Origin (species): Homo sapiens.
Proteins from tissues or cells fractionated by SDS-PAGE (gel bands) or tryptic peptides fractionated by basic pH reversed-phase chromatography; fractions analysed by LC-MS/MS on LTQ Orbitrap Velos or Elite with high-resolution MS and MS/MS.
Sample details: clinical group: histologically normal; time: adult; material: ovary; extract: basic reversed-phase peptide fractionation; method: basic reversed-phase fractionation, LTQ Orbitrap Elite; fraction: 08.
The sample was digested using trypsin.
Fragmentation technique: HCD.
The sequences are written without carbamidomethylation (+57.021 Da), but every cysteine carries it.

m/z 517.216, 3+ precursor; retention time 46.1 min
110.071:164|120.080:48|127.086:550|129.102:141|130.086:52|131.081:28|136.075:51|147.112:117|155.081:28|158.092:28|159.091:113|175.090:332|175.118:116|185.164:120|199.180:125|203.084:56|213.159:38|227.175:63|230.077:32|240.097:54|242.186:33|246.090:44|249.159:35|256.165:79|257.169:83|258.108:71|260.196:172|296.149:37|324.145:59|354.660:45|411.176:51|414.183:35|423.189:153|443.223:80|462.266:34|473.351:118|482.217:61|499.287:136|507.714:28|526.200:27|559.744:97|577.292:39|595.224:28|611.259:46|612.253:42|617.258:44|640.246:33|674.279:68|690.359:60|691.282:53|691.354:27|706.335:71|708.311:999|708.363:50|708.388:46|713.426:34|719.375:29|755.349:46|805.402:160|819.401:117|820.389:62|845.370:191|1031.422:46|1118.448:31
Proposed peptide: AMNN[Deamidated]SWHPECFR 0.95
Molecular formula: C66H92N20O20S2; From protein: LIM and senescent cell antigen-like-containing domain protein 1 (LIMS1, P48059); Neutral mass: 1548.626 Da
Peak assignments:
110.071  Imm-H
120.080  Imm-F
158.092  y1-17
159.091  Imm-W
175.090  a2
175.118  y1
203.084  b2
230.077  internal NN[Deamidated]
246.090  internal MN
296.149  internal WH-28
324.145  internal WH
354.660  y5^2
411.176  internal SWH
414.183  y6-18^2
423.189  y6^2
482.217  y3
507.714  y7-17^2
526.200  b9-17^2
559.744  y8^2
611.259  y4
617.258  y9^2
674.279  y10^2
691.282  y5-17
708.311  y5
845.370  y6